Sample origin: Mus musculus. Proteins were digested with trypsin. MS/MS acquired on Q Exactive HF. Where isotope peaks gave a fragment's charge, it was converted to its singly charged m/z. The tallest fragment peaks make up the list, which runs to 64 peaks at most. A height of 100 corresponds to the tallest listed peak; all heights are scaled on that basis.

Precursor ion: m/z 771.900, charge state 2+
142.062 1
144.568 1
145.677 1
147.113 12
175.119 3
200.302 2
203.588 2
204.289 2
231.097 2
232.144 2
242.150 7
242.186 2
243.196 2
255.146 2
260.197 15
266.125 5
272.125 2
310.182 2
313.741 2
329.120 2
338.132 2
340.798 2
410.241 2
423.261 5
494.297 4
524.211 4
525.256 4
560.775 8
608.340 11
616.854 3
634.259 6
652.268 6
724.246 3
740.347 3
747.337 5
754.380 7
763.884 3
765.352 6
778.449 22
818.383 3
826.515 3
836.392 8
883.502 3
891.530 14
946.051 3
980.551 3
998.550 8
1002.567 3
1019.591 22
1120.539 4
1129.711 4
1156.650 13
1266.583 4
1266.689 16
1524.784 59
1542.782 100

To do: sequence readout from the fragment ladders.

In neutral form, the 2+ precursor at m/z 771.900 has a mass of 1541.785 Da.

From a start of water plus a proton (19.018), the y ions read from the C-terminal end:
y1 147.113: +128.095 = K
y2 260.197: +113.084 = L/I
y3 423.261: +163.064 = Y
y4 494.297: +71.036 = A
y5 608.340: +114.043 = N
y7 778.449: +170.109 = a gap that could be A + V, or G + L/I
y8 891.530: +113.081 = L/I
y9 1019.591: +128.061 = Q
y10 1156.650: +137.059 = H
From the end of the y ladder to the whole peptide (MH+): 386.14 = unidentified residues

The b series is read from the N-terminus and starts from a proton (1.007):
b 524.211: +523.204 = unidentified residues
b 652.268: +128.057 = Q
b 765.352: +113.084 = L/I
b 836.392: +71.040 = A
b 1120.539: +284.147 = a gap that could be F + H, or Q + R
Going from the last b ion to the whole peptide (MH+ minus water): 404.24 = unidentified residues

Across the two ladders, b 836.392 to the complement of y 608.340: 99.07 = V

These singly charged ions give only part of the sequence: [386.14 Da]HQLAVNAYLK. L is written for L/I.

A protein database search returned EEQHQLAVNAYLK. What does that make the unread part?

386.14 Da is EEQ, whose residues add up to 386.144.
The peptide's calculated mass is 1541.784 Da.

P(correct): 0.99
Peak annotations:
* 147.113 = y1
* 260.197 = y2
* 423.261 = y3
* 494.297 = y4
* 608.340 = y5
* 778.449 = y7
* 891.530 = y8
* 1019.591 = y9
* 1156.650 = y10
* 524.211 = b4
* 652.268 = b5
* 765.352 = b6
* 836.392 = b7
* 525.256 = b9^2
* 1120.539 = b10
* 560.775 = b10^2
* 242.186 = y2-H2O
* 1002.567 = y9-NH3
* 634.259 = b5-H2O
* 747.337 = b6-H2O
* 818.383 = b7-H2O
* 1266.583 = b11-NH3
* 231.097 = a2
* 242.150 = internal QL
* 266.125 = internal QH